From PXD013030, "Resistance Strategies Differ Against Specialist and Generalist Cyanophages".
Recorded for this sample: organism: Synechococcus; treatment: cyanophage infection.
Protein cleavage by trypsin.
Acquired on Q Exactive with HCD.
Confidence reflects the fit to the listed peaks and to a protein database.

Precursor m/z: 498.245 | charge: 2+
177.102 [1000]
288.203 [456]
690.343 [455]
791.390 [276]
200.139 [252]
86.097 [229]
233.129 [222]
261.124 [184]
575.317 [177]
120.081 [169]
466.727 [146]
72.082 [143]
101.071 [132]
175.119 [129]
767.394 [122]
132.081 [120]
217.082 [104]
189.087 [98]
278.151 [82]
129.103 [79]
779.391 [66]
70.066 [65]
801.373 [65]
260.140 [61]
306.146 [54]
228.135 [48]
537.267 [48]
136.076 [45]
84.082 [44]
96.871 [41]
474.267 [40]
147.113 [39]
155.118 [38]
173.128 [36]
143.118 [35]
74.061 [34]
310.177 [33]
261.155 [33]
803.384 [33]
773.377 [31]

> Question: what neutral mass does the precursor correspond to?
First m/z − 1.00728, then × 2: 994.475 Da.

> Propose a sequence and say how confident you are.
[+57.0215]-FTDTADLR 85%; alternatively something unlisted 15%

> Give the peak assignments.
y1	175.119
y2	288.203
y4	474.267
y5	575.317
y6	690.343
y7	791.390
b2	306.146
y7-H2O	773.377
a1	177.102
a2	278.151
internal TD-CO	189.087
internal TD	217.082
imm. T	74.061
imm. L/I	86.097
imm. F	120.081

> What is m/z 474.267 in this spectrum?
m/z 474.267: y4, the last 4 residues (ADLR), charge 1+.

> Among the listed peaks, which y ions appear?
y1, y2, y4, y5, y6 and y7.